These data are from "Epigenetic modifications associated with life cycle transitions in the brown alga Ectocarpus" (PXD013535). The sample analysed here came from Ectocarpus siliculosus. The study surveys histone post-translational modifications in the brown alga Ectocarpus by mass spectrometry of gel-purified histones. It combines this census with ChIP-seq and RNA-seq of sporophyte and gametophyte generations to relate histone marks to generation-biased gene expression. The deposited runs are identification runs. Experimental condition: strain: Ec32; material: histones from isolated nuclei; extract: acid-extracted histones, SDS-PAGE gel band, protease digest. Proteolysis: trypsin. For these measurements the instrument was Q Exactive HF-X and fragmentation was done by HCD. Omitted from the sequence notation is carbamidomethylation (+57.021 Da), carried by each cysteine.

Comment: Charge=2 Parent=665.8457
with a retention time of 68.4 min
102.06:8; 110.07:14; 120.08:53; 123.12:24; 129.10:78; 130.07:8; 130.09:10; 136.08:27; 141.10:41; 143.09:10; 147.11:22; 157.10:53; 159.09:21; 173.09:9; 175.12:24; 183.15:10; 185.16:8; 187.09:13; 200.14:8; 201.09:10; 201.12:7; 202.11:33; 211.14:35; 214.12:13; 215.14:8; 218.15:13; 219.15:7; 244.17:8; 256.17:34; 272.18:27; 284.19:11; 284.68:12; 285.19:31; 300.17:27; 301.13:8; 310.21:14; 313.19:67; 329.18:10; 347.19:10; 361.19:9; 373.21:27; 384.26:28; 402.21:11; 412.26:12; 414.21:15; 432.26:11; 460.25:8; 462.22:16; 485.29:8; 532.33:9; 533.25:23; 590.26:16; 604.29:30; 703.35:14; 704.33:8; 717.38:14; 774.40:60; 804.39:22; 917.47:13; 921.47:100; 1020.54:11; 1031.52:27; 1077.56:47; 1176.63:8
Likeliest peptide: LWNLTLGCPEK, 0.99
Mods: only the fixed ones; Precursor mass error: +1.3 ppm; Bond coverage: 7 of 10; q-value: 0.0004; Protein match: Photosystem II oxygen evolution complex protein PsbP (Esi_0254_0023, D8LJF7); Protein positions: 202-212; Taxon: Ectocarpus siliculosus; Residues the ladder does not order: L1-W2, G7-C8, P9-E10
Peaks accounted for:
129.10,y1-H2O
373.21,y3
300.17,b2
272.18,a2
1031.52,y9
804.39,y7
147.11,y1
159.09,Imm-W
590.26,y5
414.21,b3
703.35,y6
917.47,y8
130.09,y1-NH3
102.06,Imm-E